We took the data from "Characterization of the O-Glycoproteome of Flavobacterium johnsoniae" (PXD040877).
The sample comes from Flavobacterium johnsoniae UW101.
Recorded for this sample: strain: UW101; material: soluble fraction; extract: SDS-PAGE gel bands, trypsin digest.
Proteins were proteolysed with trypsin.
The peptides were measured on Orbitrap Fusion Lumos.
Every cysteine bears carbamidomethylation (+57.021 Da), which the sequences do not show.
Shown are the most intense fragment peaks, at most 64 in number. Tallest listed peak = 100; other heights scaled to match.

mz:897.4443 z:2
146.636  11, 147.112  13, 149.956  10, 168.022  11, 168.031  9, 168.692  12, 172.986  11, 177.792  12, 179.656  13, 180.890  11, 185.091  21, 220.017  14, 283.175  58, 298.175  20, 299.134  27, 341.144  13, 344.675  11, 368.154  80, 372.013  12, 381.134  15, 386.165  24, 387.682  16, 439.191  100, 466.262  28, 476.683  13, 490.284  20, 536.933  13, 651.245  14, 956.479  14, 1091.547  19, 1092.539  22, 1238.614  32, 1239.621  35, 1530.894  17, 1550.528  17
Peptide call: [Delta:H(2)C(2)]-TGNSAVFSLESNAETLK
How sure: tentative
Precursor neutral mass: 1792.874 Da
Explained peaks:
m/z 147.112: y1
m/z 490.284: y4
m/z 1091.547: y10
m/z 1238.614: y11
m/z 185.091: b2
m/z 299.134: b3
m/z 386.165: b4
m/z 368.154: b4-H2O
m/z 439.191: b5-H2O
m/z 1239.621: y11 13C